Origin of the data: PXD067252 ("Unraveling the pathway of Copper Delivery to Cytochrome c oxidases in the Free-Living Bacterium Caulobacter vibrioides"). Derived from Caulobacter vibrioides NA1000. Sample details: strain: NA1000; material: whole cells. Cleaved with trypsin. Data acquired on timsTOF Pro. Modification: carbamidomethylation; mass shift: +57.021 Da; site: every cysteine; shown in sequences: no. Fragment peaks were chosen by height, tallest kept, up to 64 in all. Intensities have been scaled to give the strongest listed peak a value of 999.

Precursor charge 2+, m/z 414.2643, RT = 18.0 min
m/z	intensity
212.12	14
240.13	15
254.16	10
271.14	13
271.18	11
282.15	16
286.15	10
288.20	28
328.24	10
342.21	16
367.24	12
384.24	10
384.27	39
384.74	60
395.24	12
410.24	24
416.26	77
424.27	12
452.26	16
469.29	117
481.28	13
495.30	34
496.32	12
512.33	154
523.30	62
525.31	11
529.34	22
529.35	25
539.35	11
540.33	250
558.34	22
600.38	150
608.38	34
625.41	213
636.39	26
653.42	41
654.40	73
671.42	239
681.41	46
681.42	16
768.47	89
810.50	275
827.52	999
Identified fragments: 288.20 is y_2, 416.26 is y_4, 529.34 is y_5, 600.38 is y_6, 671.42 is y_7, 469.29 is b_5, 540.33 is b_6, 653.42 is b_7, 271.18 is y_2-NH3, 342.21 is y_3-NH3, 512.33 is y_5-NH3, 654.40 is y_7-NH3, 282.15 is b_3-NH3, 395.24 is b_4-NH3, 452.26 is b_5-NH3, 523.30 is b_6-NH3, 636.39 is b_7-NH3, 625.41 is a_7, 827.52 is parent
Possible peptides:
- RAALGAIR (99%)
Modified residues: none; Chemical formula: C35H66N14O9; Monoisotopic mass: 826.5137 Da; Mass error: +0.4 ppm; Bond coverage: 7 of 7; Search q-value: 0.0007; Source protein: Glycine--tRNA ligase beta subunit (glyS, A0A0H3C804); Position in protein: 471-478; Precursor neutral mass: 826.514 Da; Residues whose order the peaks leave open: none